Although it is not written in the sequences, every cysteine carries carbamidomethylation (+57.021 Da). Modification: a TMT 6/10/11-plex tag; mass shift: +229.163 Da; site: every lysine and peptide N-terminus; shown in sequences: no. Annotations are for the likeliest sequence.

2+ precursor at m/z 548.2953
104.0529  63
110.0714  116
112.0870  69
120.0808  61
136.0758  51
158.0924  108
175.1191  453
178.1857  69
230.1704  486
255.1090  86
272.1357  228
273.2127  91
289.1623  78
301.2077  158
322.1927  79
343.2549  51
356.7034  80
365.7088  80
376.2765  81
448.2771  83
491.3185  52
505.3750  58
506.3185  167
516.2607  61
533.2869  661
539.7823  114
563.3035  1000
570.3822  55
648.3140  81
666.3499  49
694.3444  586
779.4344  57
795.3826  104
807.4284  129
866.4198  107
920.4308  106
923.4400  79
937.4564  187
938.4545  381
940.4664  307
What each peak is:
- 175.12: y1 +R
- 289.16: y2 +N
- 533.29: y4 +MI
- 648.31: y5 +D
- 795.38: y6 +F
- 301.21: b1 +A
- 448.28: b2 +F
- 563.30: b3 +D
- 694.34: b4 +M
- 807.43: b5 +I
- 158.09: y1-NH3
- 272.14: y2-NH3
- 516.26: y4-NH3
- 273.21: a1
- 666.35: a4
- 779.43: a5
- 539.78: precursor-NH3 2+
- 104.05: immonium M
- 112.09: immonium R-NH3
- 120.08: immonium F
- 230.17: intact tag
ID: AFDMINR
Match confidence: 99%
Modified residues: only the fixed ones
Calculated monoisotopic mass: 1094.5746 Da
Intensity explained: 68%
Bond coverage: 6 of 6
Protein match: Probable serine carboxypeptidase CPVL (CPVL, Q9H3G5)
Protein positions: 458-464
Taxon: Homo sapiens
Precursor neutral mass: 1094.576 Da
Residues the ladder does not order: none

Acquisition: The sample was sourced from Homo sapiens. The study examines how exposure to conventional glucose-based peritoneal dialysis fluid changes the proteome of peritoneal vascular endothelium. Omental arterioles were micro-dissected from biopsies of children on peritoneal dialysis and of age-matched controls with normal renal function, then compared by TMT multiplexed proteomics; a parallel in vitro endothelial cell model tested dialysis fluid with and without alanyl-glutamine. Enzymatic digestion was performed using trypsin. Spectra were recorded on Q Exactive using HCD fragmentation.